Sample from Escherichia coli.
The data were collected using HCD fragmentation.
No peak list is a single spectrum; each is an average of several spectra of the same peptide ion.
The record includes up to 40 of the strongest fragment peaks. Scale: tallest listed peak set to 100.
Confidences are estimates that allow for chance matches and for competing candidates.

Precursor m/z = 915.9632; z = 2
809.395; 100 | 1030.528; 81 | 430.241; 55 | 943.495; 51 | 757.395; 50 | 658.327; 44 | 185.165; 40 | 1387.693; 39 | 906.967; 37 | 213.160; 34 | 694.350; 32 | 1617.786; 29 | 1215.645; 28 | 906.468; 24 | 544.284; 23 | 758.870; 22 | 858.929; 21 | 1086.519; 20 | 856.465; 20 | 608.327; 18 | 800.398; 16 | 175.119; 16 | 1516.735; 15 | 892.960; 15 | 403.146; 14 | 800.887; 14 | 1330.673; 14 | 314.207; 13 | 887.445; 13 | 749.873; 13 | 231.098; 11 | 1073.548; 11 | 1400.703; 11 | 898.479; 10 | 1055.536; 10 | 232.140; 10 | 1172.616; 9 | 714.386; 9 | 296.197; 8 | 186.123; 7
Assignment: IVTEGDK(+58.01)SSVVNNPTGR (near certain)
Chemical formula: C75H127N23O30
Calculated monoisotopic mass: 1829.9119 Da
From protein: Stationary-phase-induced ribosome-associated protein (sra, P68191)
Taxon: Escherichia coli
Stretches of unproven order: I1-V2, E4-K7
Fragment annotation: 1030.528: y10, 430.241: y4, 943.495: y9, 757.395: y7, 658.327: y6, 185.165: a2, 213.160: b2, 544.284: y5, 856.465: y8, 800.398: b15++, 175.119: y1, 403.146: int. TEGD, 800.887: y15-H2O++, 314.207: b3, 749.873: b14++, 231.098: int. TE, 232.140: y2, 296.197: b3-H2O